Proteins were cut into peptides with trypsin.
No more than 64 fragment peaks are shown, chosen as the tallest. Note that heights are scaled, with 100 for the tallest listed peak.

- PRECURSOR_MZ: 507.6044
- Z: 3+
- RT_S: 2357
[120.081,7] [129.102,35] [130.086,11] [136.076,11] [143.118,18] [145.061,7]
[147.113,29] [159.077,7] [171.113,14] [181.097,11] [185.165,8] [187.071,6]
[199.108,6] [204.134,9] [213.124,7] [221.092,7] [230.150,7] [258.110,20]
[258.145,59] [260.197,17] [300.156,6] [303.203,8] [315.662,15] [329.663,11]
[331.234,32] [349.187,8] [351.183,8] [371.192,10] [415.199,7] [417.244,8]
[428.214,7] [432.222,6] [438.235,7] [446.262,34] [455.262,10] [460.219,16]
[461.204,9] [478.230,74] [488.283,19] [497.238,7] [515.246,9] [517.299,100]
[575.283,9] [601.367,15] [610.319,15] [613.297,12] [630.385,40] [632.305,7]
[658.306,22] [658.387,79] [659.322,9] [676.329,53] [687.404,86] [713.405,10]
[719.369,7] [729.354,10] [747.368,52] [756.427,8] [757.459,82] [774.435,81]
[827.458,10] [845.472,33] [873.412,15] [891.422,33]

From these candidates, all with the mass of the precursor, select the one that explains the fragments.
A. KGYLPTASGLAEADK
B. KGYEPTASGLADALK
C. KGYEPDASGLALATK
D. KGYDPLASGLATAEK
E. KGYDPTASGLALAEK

Final answer: B, KGYEPTASGLADALK.

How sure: 99%
Peak labels:
147.113 → y1
260.197 → y2
331.234 → y3
446.262 → y4
517.299 → y5
630.385 → y6
687.404 → y7
774.435 → y8
845.472 → y9
349.187 → b3
478.230 → b4
575.283 → b5
676.329 → b6
747.368 → b7
891.422 → b9
129.102 → y1-H2O
130.086 → y1-NH3
756.427 → y8-H2O
827.458 → y9-H2O
460.219 → b4-H2O
461.204 → b4-NH3
329.663 → b6-H2O^2
729.354 → b7-H2O
873.412 → b9-H2O
719.369 → a7
143.118 → int. GL-CO
145.061 → int. SG
159.077 → int. AS
171.113 → int. GL
181.097 → int. PT-H2O
187.071 → int. AD
199.108 → int. PT
221.092 → int. GY
258.110 → int. ADA
258.145 → int. SGL
300.156 → int. LAD
371.192 → int. LADA
136.076 → Imm-Y